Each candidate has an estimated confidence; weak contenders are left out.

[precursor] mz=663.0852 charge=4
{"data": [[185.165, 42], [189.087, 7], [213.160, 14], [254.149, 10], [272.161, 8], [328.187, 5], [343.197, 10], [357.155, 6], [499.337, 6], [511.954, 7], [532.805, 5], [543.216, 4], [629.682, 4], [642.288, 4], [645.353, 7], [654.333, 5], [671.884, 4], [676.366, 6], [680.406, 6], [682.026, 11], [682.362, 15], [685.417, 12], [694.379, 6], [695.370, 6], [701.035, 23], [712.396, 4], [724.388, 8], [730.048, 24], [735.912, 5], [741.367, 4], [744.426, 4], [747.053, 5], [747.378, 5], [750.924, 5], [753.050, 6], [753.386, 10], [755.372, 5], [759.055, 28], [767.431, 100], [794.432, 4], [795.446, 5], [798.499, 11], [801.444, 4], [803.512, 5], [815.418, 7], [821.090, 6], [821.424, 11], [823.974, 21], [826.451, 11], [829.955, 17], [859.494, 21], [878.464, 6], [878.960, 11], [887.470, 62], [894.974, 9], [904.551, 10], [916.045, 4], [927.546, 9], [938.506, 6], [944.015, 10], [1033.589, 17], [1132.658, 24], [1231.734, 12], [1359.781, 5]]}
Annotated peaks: 499.337 y4; 685.417 y5; 798.499 y6; 927.546 y7; 532.805 y8^2; 676.366 y11^2; 826.451 y14^2; 894.974 y15^2; 938.506 y16^2; 682.026 y18^3; 701.035 y19^3; 730.048 y20^3; 759.055 y21^3; 821.090 y22^3; 189.087 b2; 357.155 b3-18; 254.149 int. ASL-18; 272.161 int. ASL; 682.362 y18^3 isotope; 821.424 y22^3 isotope
First choice: STWSSGPASHTQASLSHELWKVPR
Probability: 99%
Precursor error: +0.8 ppm; Matched intensity: 30%; Backbone bonds with an ion: 14 of 23; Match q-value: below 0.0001; Species: Mus musculus; Residues whose order the peaks leave open: S1-T2, P7-A8, T11-A13, S14-S16, K21-R24

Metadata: organism=Mus musculus. The study asks which proteins bind ARAF in NRAS-mutated mouse melanoma cells. Endogenous ARAF was immunoprecipitated from ARAF-only cells (BRAF and CRAF double knockout, 5 replicates) and from control cells with shRNA knockdown of ARAF (4 replicates). The immune complexes were compared by label-free quantitative LC-MS/MS. Sample conditions: strain: NRAS-mutated mouse melanoma cells; material: cultured melanoma cells; medium: HAM F-12 with 10% fetal bovine serum; extract: anti-ARAF immunoprecipitation, on-bead tryptic digest. The proteins had been digested by trypsin. Acquisition details: instrument Q Exactive HF-X, fragmentation HCD.